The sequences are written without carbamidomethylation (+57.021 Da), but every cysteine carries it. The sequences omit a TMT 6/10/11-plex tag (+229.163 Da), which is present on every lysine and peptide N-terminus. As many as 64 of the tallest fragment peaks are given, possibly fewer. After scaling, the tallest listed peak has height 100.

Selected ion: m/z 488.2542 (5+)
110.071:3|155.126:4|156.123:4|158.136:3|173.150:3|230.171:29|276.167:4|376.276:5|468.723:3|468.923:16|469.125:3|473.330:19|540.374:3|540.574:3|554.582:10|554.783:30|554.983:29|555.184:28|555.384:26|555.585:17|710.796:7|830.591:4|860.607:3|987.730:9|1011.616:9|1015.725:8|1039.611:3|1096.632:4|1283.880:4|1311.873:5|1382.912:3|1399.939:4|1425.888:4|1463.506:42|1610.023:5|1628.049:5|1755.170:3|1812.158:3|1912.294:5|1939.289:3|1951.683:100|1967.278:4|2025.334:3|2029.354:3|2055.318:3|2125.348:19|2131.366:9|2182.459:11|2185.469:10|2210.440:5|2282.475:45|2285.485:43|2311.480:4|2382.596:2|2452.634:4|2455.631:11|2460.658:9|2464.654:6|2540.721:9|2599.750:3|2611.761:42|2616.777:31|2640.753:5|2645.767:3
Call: KEWHGPPSQGPSYHDTR
Posterior probability: 60%
Observed mass: 2436.235 Da
Explained peaks: 276.167 is y2 | 1039.611 is b4 | 1096.632 is b5 | 1011.616 is a4 | 110.071 is imm(H) | 230.171 is intact tag

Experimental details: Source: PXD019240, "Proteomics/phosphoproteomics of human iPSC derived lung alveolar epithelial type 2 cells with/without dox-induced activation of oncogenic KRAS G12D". The analysed material came from Homo sapiens. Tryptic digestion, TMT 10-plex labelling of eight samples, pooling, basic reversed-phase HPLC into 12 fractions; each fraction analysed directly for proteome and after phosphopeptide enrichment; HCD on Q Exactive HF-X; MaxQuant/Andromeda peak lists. Experimental condition: strain: iPSC line with NKX2-1 GFP and SFTPC tdTomato reporters; material: iPSC-derived alveolar epithelial type 2 cells; genotype: doxycycline-inducible KRAS G12D in AAVS1; extract: whole proteome; tmt mix: doxycycline vs vehicle. Proteins were digested with trypsin. Acquired on Q Exactive HF-X. Note that fragments of known charge are reported as if singly charged.